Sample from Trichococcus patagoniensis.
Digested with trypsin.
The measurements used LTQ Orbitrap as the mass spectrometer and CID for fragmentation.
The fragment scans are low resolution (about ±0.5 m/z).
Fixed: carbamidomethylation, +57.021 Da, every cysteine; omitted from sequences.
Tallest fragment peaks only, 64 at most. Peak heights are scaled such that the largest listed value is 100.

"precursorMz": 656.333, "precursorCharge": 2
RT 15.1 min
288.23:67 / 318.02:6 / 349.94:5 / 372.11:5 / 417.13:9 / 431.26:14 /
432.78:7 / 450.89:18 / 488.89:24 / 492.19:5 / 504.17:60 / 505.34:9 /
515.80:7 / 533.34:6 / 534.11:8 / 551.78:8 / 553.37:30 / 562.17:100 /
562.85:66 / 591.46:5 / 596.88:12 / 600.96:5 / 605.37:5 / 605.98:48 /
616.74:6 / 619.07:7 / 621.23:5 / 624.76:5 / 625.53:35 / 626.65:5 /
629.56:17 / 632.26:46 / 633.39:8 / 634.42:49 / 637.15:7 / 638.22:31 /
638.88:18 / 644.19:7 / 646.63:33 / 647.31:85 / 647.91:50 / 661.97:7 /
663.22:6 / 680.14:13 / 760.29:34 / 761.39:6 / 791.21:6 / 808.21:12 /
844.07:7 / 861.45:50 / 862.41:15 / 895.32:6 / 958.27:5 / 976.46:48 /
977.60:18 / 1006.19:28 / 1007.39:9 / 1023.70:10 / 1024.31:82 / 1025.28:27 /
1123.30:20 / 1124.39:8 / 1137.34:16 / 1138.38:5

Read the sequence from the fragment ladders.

The precursor, m/z 656.333 with charge state 2+, has neutral mass 1310.651 Da.

Starting from water plus a proton (19.018), the y series reads from the C-terminus:
y2 288.23: +269.21 = a gap that could be L/I + R
y3 417.13: +128.90 = E
y4 504.17: +87.04 = S
y5 632.26: +128.09 = K/Q
y6 760.29: +128.03 = K/Q
y7 861.45: +101.16 = T
y8 976.46: +115.01 = D
y9 1123.30: +146.84 = F
From the last y ion to the whole peptide (MH+): 188.36 = a gap that could be G + M, or S + T

b series, reading in from the N-terminus, initial value a proton (1.007):
b ion 450.89: +449.88 = a gap, not read here
b ion 680.14: +229.25 = a gap that could be D + N, or K/Q + T
b ion 808.21: +128.07 = K/Q
b ion 895.32: +87.11 = S
b ion 1024.31: +128.99 = E
b ion 1137.34: +113.03 = L/I
From the end of the b ladder to the whole peptide (MH+, less water): 156.31 = R

So far the sequence reads [188.36 Da]FDT(K/Q)(K/Q)SELR, with masses in place of the unread parts. L = Leu or Ile.

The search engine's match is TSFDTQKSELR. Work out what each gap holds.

188.36 Da is TS, whose residues add up to 188.080.
The whole peptide comes to 1310.647 Da, against 1310.651 measured.

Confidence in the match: 0.99
What each peak is:
- y9^2+, 562.17
- p-H2O^2+, 647.31
- b9, 1024.31
- y2, 288.23
- y4, 504.17
- y7, 861.45
- y8, 976.46
- y10^2+, 605.98
- y5, 632.26
- y6, 760.29
- y9-H2O^2+, 553.37
- b9 isotope, 1025.28
- y8^2+, 488.89
- y9, 1123.30
- b4, 450.89
- y8 isotope, 977.60
- b10, 1137.34
- y7 isotope, 862.41
- y7^2+, 431.26
- b6, 680.14
- b7, 808.21
- y10-H2O^2+, 596.88
- y3, 417.13
- y4 isotope, 505.34
- y5 isotope, 633.39
- b5-H2O, 534.11
- y9 isotope, 1124.39
- y6 isotope, 761.39
- b8, 895.32
- b7-NH3, 791.21
- b3-H2O, 318.02
- y8-H2O, 958.27
- b10 isotope, 1138.38